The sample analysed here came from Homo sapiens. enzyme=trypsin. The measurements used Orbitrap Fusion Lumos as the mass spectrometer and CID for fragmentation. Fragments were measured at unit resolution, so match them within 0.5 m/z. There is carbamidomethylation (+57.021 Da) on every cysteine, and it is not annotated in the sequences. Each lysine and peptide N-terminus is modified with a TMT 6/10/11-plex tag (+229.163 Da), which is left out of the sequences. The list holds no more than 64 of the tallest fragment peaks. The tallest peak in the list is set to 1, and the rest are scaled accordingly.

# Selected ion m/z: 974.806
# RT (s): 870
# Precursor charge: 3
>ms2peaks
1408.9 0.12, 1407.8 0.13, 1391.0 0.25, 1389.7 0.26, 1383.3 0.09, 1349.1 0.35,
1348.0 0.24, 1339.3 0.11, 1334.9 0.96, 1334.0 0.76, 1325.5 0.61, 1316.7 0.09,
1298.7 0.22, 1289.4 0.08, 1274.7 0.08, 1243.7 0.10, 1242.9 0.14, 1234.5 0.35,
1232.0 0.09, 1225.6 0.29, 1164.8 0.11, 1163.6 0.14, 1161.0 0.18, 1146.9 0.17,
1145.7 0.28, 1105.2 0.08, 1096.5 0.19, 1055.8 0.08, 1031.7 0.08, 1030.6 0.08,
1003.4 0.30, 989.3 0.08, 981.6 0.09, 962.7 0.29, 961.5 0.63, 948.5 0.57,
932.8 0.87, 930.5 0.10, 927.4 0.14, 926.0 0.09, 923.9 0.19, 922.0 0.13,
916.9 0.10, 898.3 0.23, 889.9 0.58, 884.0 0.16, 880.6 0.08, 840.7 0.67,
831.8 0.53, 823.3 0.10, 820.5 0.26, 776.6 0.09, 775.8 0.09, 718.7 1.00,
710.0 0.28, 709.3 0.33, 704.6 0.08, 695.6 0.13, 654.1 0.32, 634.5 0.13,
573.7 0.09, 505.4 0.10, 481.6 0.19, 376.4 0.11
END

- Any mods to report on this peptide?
  Reportable modification: yes; phosphorylation on S5.

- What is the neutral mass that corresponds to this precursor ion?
  The value is 2921.396 Da, the product of (m/z − 1.00728) and 3.

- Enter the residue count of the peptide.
  16 residues in total.

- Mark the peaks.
  376.4 y_1, 481.6 b_4++, 505.4 y_2, 634.5 y_3, 654.1 y_7++, 695.6 b_8-H3PO4++, 718.7 y_8++, 775.8 y_9++, 820.5 y_5, 840.7 y_10++, 898.3 y_11++, 932.8 y_12-H3PO4++, 961.5 b_4, 962.7 b_4 M+1, 981.6 y_12++, 1003.4 b_11-H3PO4++, 1225.6 b_6-H2O or b_15-H3PO4++, 1389.7 b_8-H3PO4

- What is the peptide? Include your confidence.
  QKMDS[+79.9663]DEDEKEGEEEK (confidence 99%)

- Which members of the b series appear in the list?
  b4.